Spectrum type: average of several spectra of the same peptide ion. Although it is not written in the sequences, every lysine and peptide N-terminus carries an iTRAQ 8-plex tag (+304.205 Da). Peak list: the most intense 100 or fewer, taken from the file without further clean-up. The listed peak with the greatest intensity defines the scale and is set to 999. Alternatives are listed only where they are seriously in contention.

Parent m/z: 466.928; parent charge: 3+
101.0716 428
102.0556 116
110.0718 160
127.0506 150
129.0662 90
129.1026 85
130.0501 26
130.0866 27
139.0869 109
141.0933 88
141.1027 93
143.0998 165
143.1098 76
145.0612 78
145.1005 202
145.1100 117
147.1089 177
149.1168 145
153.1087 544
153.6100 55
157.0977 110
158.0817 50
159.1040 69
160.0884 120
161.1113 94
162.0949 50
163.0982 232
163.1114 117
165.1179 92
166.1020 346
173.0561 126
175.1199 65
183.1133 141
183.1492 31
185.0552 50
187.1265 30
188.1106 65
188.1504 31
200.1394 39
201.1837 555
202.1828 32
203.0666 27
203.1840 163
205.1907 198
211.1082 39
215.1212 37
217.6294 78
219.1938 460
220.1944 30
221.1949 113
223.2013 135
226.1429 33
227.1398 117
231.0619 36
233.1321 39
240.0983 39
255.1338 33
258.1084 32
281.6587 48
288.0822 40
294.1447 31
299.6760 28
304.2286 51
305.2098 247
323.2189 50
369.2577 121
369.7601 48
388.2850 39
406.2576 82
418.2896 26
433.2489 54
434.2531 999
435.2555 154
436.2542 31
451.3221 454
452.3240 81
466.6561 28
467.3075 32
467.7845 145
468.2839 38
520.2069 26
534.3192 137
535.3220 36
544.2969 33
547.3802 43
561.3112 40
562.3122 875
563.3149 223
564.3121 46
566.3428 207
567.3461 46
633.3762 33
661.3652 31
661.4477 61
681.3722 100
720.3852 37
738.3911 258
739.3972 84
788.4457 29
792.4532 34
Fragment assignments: 451.32: y1 +K | 566.34: y2 +D | 681.37: y3 +D | 738.39: y4 +G | 434.25: b1 +E | 562.31: b2 +Q | 720.39: y4-18 | 544.30: b2-18 | 406.26: a1 | 534.32: a2 | 633.38: a3 | 288.08: int. GDD | 101.07: imm Q | 102.06: imm E | 305.21: whole tag | 435.26: b1 isotope | 436.25: b1 2nd isotope | 452.32: y1 isotope | 535.32: a2 isotope | 563.31: b2 isotope | 564.31: b2 2nd isotope | 567.35: y2 isotope | 739.40: y4 isotope
Best match: EQVGDDK
How sure: 0.99
Other contenders: none
Modified residues: only the fixed ones
Molecular formula: C45[13C]14H99N15[15N]2O21
Theoretical neutral mass: 1397.7612 Da
Matched intensity: 39%
Bonds covered: 6 of 6

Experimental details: The sample is from Escherichia coli. Fragmentation | HCD.